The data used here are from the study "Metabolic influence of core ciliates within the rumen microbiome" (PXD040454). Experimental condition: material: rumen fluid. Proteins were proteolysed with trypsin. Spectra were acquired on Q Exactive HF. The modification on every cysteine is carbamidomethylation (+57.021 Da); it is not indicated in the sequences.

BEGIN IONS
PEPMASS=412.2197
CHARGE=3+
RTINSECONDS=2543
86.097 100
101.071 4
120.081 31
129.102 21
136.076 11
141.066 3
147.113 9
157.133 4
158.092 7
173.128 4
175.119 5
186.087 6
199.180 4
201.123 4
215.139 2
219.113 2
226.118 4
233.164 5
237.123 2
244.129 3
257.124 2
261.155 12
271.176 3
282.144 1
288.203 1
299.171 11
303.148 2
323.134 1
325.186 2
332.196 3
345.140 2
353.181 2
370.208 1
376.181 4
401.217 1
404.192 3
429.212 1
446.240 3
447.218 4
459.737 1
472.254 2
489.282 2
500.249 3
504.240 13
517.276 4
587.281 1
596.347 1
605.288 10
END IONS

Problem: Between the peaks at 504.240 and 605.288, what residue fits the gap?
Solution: The spacing comes out at 101.048. That corresponds to threonine (T), residue mass 101.048.

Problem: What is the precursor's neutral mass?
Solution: Neutral mass: 1233.637 Da; formula: (m/z − 1.00728) × 3.

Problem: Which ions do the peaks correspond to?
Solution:
- 86.097: L/I immonium
- 120.081: F immonium
- 129.102: y1-H2O
- 504.240: y5
- 261.155: y2
- 299.171: b3
- 605.288: y6
- 147.113: y1
- 158.092: a2
- 186.087: b2
- 376.181: y3
- 517.276: b5
- 447.218: y4
- 446.240: b4
- 244.129: y2-NH3
- 332.196: internal-ALF
- 271.176: a3
- 500.249: b5-NH3
- 215.139: internal-IT
- 219.113: internal-FA
- 345.140: internal-TGAD
- 303.148: y6^2
- 489.282: a5
- 587.281: y6-H2O
- 282.144: b3-NH3
- 459.737: y9-H2O^2
- 429.212: b4-NH3

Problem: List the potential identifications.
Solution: NALFAITGADNK 99%

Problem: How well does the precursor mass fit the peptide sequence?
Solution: The m/z should be 412.2191 in theory, so the error is +1.6 ppm.

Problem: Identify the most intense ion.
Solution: You are looking at L/I immonium at m/z 86.097, which corresponds to the immonium ion of leucine or isoleucine.

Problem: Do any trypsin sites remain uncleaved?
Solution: There are none.